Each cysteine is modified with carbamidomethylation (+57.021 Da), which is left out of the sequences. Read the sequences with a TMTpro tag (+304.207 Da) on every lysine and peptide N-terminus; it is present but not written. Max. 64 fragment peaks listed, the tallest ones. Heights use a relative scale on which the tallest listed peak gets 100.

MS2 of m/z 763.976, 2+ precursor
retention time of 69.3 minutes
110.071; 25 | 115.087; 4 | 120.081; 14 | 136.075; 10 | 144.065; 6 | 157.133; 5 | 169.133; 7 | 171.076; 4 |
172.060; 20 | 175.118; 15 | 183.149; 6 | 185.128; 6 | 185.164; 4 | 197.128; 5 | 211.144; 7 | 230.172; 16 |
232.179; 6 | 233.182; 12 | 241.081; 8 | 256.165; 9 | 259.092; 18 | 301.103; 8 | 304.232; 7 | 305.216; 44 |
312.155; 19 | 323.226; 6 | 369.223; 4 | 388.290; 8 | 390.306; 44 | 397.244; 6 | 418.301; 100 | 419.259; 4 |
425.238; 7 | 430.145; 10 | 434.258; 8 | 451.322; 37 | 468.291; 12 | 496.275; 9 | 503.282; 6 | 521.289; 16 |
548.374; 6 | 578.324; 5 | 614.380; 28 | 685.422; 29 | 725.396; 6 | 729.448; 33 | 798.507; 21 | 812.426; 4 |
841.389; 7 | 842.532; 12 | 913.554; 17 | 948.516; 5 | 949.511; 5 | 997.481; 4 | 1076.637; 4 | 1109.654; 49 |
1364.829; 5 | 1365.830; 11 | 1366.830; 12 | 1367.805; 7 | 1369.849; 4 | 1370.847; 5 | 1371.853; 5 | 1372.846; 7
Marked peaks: y1 (451.322), y2 (614.380), y3 (685.422), y4 (798.507), y7 (1109.654), b1 (418.301), b4 (729.448), b5 (842.532), b7 (1076.637), a1 (390.306), internal IA-CO (157.133), internal PV-CO (169.133), internal IA (185.128), internal PV (197.128), internal PVD (312.155), internal PVDI (425.238), internal PVDIA (496.275), imm. Y (136.075), tag ion (305.216)
Candidate: LPVDIAYK, good, 95%
Modifications: only the fixed ones
Formula: C60[13C]14H121N11[15N]4O18
Calculated monoisotopic mass: 1525.9365 Da
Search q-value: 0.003
From protein: Desmoplakin (DSP, P15924)
Organism: Homo sapiens
Precursor neutral mass: 1525.937 Da
Residues whose order the peaks leave open: P2-D4

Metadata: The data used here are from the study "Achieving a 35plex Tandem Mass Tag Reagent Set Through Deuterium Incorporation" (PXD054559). Organism: Homo sapiens. Recorded for this sample: material: cells. The protease used was trypsin. The fragments were produced by HCD.